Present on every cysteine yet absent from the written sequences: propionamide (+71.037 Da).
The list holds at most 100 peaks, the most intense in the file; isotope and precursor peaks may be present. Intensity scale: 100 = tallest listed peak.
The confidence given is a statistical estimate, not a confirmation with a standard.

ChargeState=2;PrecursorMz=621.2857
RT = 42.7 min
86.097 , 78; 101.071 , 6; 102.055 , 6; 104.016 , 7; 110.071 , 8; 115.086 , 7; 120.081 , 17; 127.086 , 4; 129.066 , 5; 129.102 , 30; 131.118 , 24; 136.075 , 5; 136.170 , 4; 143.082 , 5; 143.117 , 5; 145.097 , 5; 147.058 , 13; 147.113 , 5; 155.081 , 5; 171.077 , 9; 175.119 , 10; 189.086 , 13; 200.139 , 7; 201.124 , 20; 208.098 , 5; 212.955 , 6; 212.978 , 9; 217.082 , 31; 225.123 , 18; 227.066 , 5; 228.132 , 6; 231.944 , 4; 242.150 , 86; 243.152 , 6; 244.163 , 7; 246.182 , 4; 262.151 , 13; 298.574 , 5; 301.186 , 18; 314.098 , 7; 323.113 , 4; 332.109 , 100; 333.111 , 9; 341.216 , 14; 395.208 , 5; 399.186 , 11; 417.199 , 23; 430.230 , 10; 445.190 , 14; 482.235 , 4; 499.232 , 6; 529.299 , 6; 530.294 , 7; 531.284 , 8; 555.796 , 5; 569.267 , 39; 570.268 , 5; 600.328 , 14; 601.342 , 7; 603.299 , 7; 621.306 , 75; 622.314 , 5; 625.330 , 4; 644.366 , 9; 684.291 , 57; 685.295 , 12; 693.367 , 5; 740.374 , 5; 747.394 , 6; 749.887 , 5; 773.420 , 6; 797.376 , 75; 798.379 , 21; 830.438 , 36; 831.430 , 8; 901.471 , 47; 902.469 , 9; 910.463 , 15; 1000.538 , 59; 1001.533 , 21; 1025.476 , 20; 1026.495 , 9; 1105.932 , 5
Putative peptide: TDDIIN(+0.98)SSGYR (99%)
Elemental formula: C51H80N14O22; Theoretical neutral mass: 1240.5572 Da; Precursor mass error: -0.3 ppm; Cleavages seen: 8 of 10; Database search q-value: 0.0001; Precursor neutral mass: 1240.557 Da; Residues the ladder does not order: T1-D2, G9-Y10
Assignments: 175.119 (y1), 395.208 (y3), 482.235 (y4), 569.267 (y5), 684.291 (y6), 797.376 (y7), 910.463 (y8), 1025.476 (y9), 217.082 (b2), 332.109 (b3), 445.190 (b4), 314.098 (b3-H2O), 189.086 (a2), 417.199 (a4), 86.097 (imm(L/I)), 136.075 (imm(Y)), 333.111 (b3+i), 570.268 (y5+i), 685.295 (y6+i), 798.379 (y7+i)

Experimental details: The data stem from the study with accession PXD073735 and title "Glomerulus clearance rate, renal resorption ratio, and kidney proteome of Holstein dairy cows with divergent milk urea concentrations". The sample was sourced from Bos taurus. Experimental condition: strain: German Holstein; material: kidney cortex and medulla; medium: total mixed ration, 15% crude protein. Digestion protease: trypsin. MS instrument: Q Exactive HF.